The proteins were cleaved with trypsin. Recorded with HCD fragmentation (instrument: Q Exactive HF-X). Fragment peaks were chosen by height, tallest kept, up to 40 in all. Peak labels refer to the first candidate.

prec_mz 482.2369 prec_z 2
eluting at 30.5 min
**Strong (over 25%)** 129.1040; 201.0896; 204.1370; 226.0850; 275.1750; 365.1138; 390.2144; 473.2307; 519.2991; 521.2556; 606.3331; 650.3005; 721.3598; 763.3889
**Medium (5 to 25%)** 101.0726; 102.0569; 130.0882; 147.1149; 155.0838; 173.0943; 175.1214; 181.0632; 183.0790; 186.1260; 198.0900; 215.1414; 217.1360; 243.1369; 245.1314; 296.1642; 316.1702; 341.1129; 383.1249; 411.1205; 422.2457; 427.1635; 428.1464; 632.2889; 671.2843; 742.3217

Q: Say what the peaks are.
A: [(147.1149, "y1"), (204.1370, "y2"), (275.1750, "y3"), (422.2457, "y4"), (519.2991, "y5"), (606.3331, "y6"), (721.3598, "y7"), (129.1040, "y1-18"), (130.0882, "y1-17"), (186.1260, "y2-18"), (226.0850, "b2-17"), (341.1129, "b3-17"), (427.1635, "b4-18"), (428.1464, "b4-17"), (671.2843, "b6-18"), (742.3217, "b7-18"), (101.0726, "a1"), (473.2307, "precursor-18^2"), (217.1360, "int. PF-28"), (245.1314, "int. PF"), (316.1702, "int. PFA")]

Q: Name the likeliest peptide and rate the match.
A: QNDSPFAGK
Probability: 99%

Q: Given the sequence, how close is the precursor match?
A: Theoretical m/z = 482.2302, thus error = +14.0 ppm.